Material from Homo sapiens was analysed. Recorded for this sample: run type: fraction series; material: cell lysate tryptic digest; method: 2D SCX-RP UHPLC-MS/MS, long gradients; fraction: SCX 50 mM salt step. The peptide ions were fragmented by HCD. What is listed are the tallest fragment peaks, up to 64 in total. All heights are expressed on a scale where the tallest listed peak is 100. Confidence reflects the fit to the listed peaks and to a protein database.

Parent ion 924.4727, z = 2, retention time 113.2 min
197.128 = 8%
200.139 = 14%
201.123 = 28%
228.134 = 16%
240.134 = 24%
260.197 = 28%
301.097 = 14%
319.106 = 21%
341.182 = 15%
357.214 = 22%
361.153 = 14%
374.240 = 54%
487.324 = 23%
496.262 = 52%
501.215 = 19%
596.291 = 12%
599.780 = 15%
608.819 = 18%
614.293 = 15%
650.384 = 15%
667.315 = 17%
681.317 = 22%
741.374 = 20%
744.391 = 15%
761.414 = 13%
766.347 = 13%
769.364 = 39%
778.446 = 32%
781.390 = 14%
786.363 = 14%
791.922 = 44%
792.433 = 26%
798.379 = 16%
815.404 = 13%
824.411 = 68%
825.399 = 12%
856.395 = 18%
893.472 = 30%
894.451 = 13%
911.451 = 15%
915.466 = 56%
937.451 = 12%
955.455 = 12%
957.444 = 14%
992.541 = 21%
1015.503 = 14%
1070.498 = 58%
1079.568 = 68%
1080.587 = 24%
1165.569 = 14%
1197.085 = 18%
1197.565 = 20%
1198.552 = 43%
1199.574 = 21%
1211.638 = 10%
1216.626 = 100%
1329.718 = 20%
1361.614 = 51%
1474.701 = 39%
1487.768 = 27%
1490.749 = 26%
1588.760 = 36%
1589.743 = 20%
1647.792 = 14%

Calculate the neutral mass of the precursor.
From (m/z − 1.00728) × 2 we get 1846.931 Da.

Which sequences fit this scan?
SIC[+57.0215]GTLHSVDQYLNIK - 99%

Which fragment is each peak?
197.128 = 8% ?
200.139 = 14% internal-LN-CO
201.123 = 28% b2
228.134 = 16% internal-LN
240.134 = 24% ?
260.197 = 28% y2
301.097 = 14% internal-C[+57.0215]GT-H2O
319.106 = 21% internal-C[+57.0215]GT
341.182 = 15% ?
357.214 = 22% y3-NH3
361.153 = 14% b3
374.240 = 54% y3
487.324 = 23% y4
496.262 = 52% ?
501.215 = 19% b5-H2O
596.291 = 12% ?
599.780 = 15% b11++
608.819 = 18% y10++
614.293 = 15% b6-H2O
650.384 = 15% y5
667.315 = 17% ?
681.317 = 22% b12++
741.374 = 20% a7
744.391 = 15% y13++
761.414 = 13% y6-NH3
766.347 = 13% ?
769.364 = 39% b7
778.446 = 32% y6
781.390 = 14% ?
786.363 = 14% b14-NH3++
791.922 = 44% ?
792.433 = 26% ?
798.379 = 16% ?
815.404 = 13% y14-H2O++
824.411 = 68% y14++
825.399 = 12% ?
856.395 = 18% b8
893.472 = 30% y7
894.451 = 13% ?
911.451 = 15% ?
915.466 = 56% prec-H2O++
937.451 = 12% b9-H2O
955.455 = 12% ?
957.444 = 14% ?
992.541 = 21% y8
1015.503 = 14% ?
1070.498 = 58% b10
1079.568 = 68% y9
1080.587 = 24% ?
1165.569 = 14% ?
1197.085 = 18% ?
1197.565 = 20% ?
1198.552 = 43% b11
1199.574 = 21% ?
1211.638 = 10% ?
1216.626 = 100% y10
1329.718 = 20% y11
1361.614 = 51% b12
1474.701 = 39% b13
1487.768 = 27% ?
1490.749 = 26% ?
1588.760 = 36% ?
1589.743 = 20% ?
1647.792 = 14% ?

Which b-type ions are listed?
b2, b3, b7, b8, b10, b11, b12 and b13.

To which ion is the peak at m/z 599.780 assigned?
What appears at m/z 599.780 is b11++, namely the first 11 residues (SICGTLHSVDQ), charge 2+.

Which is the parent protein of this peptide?
U6 snRNA-associated Sm-like protein LSm2 (LSM2, Q9Y333), residues 24 to 39.